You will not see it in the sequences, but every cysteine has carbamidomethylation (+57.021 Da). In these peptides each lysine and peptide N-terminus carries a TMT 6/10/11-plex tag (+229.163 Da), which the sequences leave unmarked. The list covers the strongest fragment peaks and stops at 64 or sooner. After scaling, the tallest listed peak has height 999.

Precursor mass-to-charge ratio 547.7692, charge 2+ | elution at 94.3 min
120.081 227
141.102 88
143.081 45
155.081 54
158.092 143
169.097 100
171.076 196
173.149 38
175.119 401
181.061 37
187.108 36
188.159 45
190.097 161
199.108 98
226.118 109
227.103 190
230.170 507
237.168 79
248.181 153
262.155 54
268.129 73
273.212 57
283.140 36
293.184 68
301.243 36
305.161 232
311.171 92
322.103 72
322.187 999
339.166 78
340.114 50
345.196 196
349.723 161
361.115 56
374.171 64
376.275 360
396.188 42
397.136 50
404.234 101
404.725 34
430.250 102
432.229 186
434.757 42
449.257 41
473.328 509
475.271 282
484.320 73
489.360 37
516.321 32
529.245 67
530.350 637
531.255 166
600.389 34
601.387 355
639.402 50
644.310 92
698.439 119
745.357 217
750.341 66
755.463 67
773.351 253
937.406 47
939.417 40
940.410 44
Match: DSDPEFR
Match confidence: 0.95
Alternative assignments: none
Formula: C44[13C]4H72N11[15N]O17; Calculated monoisotopic mass: 1093.5243 Da; Precursor mass error: -0.4 ppm; Protein: 4'-phosphopantetheine phosphatase (PANK4, Q9NVE7); Position in protein: 172-178; Species: Homo sapiens; Measured neutral mass: 1093.524 Da; Residues whose order the peaks leave open: D3-P4
Assignments: y2 = 322.187 | whole tag = 230.170 | y1 = 175.119 | b5 = 773.351 | y2-NH3 = 305.161 | imm F = 120.081 | a5 = 745.357 | b1 = 345.196 | b2 = 432.229 | y4-NH3 = 531.255 | y1-NH3 = 158.092 | a2 = 404.234 | b4 = 644.310 | b3-H2O = 529.245 | y6 = 750.341 | internal-PEF = 374.171

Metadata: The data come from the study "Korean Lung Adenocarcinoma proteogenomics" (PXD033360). The sample is from Homo sapiens. The sample: material: lung tissue; clinical group: never-smoker lung adenocarcinoma without EGFR or ALK alteration; extract: tryptic peptides, high-pH reversed-phase fraction, global proteome; fraction: 20. The peptides come from proteins digested with trypsin. Acquisition: HCD on Q Exactive.